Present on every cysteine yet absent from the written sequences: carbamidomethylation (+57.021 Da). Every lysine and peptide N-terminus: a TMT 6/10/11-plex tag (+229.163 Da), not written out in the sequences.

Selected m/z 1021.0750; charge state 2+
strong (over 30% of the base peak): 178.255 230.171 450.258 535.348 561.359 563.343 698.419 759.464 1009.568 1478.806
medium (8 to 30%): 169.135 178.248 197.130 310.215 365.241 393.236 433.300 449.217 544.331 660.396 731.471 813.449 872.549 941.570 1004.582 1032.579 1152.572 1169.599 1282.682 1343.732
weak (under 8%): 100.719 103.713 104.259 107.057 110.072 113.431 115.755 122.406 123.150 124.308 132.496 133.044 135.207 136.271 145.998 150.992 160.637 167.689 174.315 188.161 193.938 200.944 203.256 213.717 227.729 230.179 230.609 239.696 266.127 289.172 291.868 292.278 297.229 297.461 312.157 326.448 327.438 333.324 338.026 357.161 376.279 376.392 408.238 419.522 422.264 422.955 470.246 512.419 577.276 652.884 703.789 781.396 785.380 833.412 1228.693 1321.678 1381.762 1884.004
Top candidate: YGLPVLCPVDHQGK
Confidence: 0.99
Modified residues: only the fixed ones
Chemical formula: C87[13C]8H151N21[15N]2O24S
Monoisotopic mass: 2040.1232 Da
Mass error: +6.0 ppm
Backbone bonds with an ion: 12 of 13
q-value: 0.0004
From protein: Isoleucine--tRNA ligase (ileS, B8FT35)
Residues: 340-353
Taxon: Desulfitobacterium hafniense
Stretches of unproven order: P8-V9
What each peak is:
110.07 → Imm-H
133.04 → Imm-C(cam)
169.14 → int PV-CO
197.13 → int PV
230.17 → tag ion
266.13 → int HQ
310.22 → int LPV
312.16 → int PVD
357.16 → int CPV
365.24 → a1
376.28 → y1
393.24 → b1
422.26 → a2
433.30 → y2
449.22 → int PVDH
450.26 → b2
470.25 → int PVLC
535.35 → a3
544.33 → y3-NH3
561.36 → y3
563.34 → b3
577.28 → int PVDHQ
660.40 → b4
698.42 → y4
731.47 → a5
759.46 → b5
813.45 → y5
872.55 → b6
1004.58 → a7
1009.57 → y7
1032.58 → b7
1152.57 → y8-NH3
1169.60 → y8
1228.69 → b9
1282.68 → y9
1343.73 → b10
1381.76 → y10
1478.81 → y11

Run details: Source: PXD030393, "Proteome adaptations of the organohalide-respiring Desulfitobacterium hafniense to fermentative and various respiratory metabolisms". Origin (species): Desulfitobacterium hafniense DCB-2. Digest: trypsin. Fragmentation: HCD; instrument: Orbitrap Fusion Lumos.